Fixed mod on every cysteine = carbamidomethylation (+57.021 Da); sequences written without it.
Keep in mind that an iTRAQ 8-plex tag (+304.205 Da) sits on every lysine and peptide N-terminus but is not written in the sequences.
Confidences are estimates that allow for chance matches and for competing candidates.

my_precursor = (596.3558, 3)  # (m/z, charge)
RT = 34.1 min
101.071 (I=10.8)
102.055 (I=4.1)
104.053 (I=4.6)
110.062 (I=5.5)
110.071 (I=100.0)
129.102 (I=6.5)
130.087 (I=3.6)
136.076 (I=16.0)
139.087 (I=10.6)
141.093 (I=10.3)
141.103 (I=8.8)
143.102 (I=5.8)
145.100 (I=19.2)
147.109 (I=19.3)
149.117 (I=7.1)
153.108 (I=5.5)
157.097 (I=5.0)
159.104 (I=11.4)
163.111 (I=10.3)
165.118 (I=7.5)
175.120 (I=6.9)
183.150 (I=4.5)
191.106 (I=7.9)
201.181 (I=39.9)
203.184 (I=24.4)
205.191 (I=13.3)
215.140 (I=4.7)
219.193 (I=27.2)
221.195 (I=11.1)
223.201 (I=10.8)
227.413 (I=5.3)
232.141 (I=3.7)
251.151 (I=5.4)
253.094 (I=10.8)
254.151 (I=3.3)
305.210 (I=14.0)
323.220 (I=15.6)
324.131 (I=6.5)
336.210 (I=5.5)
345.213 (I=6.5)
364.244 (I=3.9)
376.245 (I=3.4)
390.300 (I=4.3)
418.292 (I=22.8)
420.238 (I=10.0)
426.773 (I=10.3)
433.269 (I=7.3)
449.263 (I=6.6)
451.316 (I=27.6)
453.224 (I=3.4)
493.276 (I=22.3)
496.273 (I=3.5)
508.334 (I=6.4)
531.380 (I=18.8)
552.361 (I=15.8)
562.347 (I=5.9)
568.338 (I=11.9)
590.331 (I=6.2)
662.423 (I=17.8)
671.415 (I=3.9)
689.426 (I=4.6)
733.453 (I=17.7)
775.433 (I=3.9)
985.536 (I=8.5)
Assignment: ILMAHDIHTK (fairly high)
Modifications: only the fixed ones | Elemental formula: C66[13C]14H135N21[15N]2O20S | Precursor error: +4.0 ppm | Intensity explained: 41% | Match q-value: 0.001 | Precursor neutral mass: 1786.046 Da | Order taken from the database: H5-D6
Peak identities: 104.053 is immonium M, 110.071 is immonium H, 305.210 is intact tag, 324.131 is internal AHD, 336.210 is y3-H2O++, 345.213 is y3++, 390.300 is a1+, 418.292 is b1+, 451.316 is y1+, 453.224 is internal LMAH, 493.276 is b6++, 531.380 is b2+, 552.361 is y2+, 662.423 is b3+, 671.415 is y3-H2O+, 689.426 is y3+, 733.453 is b4+, 985.536 is b6+

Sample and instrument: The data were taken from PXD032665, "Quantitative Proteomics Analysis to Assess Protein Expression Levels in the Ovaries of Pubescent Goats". Biological source: Capra hircus. Recorded for this sample: strain: Anhui white goat; material: ovary; itraq mix: prepubertal and pubertal ovaries. enzyme=trypsin. Spectrometer: Q Exactive HF.